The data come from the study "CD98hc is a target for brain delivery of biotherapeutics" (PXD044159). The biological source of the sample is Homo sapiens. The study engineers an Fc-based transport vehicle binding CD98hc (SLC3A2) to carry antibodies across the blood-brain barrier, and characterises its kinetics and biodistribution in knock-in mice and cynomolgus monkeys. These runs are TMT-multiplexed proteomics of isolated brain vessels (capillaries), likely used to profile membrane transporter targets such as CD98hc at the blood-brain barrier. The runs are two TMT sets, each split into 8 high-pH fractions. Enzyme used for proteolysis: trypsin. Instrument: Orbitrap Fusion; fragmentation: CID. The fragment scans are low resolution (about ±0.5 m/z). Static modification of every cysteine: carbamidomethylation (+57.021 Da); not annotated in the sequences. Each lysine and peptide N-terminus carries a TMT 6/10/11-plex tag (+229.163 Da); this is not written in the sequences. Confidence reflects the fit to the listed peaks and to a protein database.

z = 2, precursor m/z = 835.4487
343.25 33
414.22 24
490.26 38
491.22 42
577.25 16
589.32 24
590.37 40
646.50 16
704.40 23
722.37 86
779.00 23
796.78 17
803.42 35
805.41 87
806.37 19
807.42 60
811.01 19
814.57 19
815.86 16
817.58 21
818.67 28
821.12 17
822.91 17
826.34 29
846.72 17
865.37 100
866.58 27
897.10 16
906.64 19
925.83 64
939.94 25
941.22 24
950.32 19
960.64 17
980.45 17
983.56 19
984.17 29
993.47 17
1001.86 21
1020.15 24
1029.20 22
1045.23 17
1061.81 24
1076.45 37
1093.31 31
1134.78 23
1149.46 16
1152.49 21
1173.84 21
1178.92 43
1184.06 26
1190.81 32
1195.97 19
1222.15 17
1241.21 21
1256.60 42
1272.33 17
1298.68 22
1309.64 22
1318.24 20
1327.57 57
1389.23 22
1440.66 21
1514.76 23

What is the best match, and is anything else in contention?
1. IAYLDYNNLWR: 0.99

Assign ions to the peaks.
y6 = 865.37, y7 = 980.45, y7^2 = 491.22, y8 = 1093.31, y9 = 1256.60, y10 = 1327.57, b1 = 343.25, b2 = 414.22, b3 = 577.25, b5 = 805.41, b9 = 1309.64, y8-NH3 = 1076.45, prec-H2O^2 = 826.34, b5 iso1 = 806.37

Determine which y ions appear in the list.
y6, y7, y8, y9 and y10.

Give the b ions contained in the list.
b1, b2, b3, b5 and b9.